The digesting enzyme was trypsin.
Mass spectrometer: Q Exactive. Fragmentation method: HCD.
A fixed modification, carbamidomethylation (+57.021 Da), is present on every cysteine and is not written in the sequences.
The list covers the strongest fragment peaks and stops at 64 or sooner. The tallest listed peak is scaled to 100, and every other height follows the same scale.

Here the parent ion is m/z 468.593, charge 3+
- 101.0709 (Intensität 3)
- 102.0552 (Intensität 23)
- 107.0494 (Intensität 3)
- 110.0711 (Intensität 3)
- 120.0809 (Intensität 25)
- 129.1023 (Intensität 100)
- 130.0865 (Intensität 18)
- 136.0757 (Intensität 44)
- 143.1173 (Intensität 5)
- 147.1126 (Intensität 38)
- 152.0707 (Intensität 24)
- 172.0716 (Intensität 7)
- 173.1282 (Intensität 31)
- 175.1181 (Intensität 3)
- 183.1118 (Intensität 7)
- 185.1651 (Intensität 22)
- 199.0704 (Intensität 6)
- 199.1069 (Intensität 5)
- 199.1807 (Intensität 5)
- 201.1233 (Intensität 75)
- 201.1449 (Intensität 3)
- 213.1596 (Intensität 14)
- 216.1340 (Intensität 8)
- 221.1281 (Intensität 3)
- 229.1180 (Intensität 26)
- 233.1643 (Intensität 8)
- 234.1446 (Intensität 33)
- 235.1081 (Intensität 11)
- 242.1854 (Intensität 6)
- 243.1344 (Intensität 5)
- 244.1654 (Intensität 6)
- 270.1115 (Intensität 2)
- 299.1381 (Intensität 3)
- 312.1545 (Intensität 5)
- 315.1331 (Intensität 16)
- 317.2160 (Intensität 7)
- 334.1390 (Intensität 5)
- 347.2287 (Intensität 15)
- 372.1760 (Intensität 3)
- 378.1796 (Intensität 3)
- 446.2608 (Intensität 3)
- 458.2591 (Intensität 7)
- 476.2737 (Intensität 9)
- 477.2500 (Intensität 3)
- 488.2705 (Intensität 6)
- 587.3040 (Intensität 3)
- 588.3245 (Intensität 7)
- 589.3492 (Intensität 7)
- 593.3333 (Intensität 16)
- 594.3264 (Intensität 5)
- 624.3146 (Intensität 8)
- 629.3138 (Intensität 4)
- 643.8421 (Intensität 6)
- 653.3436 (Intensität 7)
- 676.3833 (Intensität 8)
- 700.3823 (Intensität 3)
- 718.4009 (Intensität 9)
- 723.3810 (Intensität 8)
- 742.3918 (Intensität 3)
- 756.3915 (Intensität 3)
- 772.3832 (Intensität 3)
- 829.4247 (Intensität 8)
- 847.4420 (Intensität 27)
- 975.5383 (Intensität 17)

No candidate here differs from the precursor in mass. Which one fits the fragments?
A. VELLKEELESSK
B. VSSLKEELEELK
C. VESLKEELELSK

Answer: C
Series b and y, matched ions: 4 for A, 1 for B and 11 for C.

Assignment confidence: very high
Assigned peaks:
129.1023,y1-H2O
201.1233,a2
147.1126,y1
234.1446,y2
847.4420,y7
229.1180,b2
102.0552,immonium E
130.0865,y1-NH3
975.5383,y8
347.2287,y3
718.4009,y6
476.2737,y4
216.1340,y2-H2O
829.4247,y7-H2O
458.2591,y4-H2O
589.3492,y5
588.3245,y10(2+)
643.8421,y11-H2O(2+)
488.2705,y8(2+)
700.3823,y6-H2O
372.1760,EEL internal